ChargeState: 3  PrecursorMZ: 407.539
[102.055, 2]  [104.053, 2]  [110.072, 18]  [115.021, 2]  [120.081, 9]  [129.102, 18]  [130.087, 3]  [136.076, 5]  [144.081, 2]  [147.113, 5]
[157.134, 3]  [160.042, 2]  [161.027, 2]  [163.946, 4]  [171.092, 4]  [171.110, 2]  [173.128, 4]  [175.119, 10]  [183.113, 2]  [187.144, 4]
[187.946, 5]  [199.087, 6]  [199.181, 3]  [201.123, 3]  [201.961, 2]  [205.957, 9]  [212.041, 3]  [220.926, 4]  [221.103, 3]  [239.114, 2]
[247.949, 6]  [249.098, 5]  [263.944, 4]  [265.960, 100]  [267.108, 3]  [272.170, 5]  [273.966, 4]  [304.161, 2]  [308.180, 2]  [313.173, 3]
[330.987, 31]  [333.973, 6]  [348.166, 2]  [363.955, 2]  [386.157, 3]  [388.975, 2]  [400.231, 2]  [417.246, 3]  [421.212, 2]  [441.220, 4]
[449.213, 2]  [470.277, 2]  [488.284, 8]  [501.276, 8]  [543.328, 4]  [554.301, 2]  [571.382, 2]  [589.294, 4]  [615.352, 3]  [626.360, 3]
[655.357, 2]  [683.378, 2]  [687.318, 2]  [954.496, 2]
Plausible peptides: {"EHLDTHALER": 0.99}
Modifications: none | Elemental formula: C51H81N17O18 | Intensity explained: 16% | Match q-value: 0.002 | Stretches of unproven order: E1-H2, D4-T5
Fragment assignments: a1 (102.055); immonium H (110.072); y1 (175.119); a2 (239.114); b2-H2O (249.098); b2 (267.108); y2 (304.161); y5^2 (313.173); y3 (417.246); y7^2 (421.212); y4-H2O (470.277); y4 (488.284); y8 (954.496)

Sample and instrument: Digestion of the proteins employed trypsin. Processing: isotope clusters collapsed and converted to charge 1; other peaks left as measured.